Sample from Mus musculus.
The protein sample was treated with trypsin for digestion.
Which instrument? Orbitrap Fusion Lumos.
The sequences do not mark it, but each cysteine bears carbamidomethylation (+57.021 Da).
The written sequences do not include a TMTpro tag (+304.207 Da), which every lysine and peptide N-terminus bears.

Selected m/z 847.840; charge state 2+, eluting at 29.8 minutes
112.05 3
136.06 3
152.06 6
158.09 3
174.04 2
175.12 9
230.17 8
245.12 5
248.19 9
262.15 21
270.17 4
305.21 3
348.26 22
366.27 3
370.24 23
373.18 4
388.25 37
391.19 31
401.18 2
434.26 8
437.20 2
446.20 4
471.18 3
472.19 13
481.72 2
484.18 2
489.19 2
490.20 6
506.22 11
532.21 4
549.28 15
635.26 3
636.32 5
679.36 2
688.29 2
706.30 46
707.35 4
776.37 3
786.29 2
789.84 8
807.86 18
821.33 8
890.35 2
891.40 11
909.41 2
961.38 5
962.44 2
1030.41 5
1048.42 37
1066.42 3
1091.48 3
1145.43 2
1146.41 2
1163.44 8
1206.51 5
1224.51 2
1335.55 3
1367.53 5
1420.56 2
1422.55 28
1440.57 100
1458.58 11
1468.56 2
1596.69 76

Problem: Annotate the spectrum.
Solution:
  175.12 y1 +R
  262.15 y2 +S
  391.19 y3 +E
  506.22 y4 +D
  635.26 y5 +E
  706.30 y6 +A
  821.33 y7 +D
  434.26 b1 +E
  549.28 b2 +D
  636.32 b3 +S
  707.35 b4 +A
  158.09 y1-NH3
  245.12 y2-NH3
  373.18 y3-H2O
  489.19 y4-NH3
  688.29 y6-H2O
  890.35 y8-H3PO4
  961.38 y9-H3PO4
  1048.42 y10-H3PO4
  1163.44 y11-H3PO4
  776.37 b5-H3PO4
  891.40 b6-H3PO4
  962.44 b7-H3PO4
  1091.48 b8-H3PO4
  1206.51 b9-H3PO4
  1335.55 b10-H3PO4
  679.36 a4
  305.21 intact tag

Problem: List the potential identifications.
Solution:
1) EDSAS(+79.97)DAEDESR 99%

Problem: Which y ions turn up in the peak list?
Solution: y1, y2, y3, y4, y5, y6 and y7.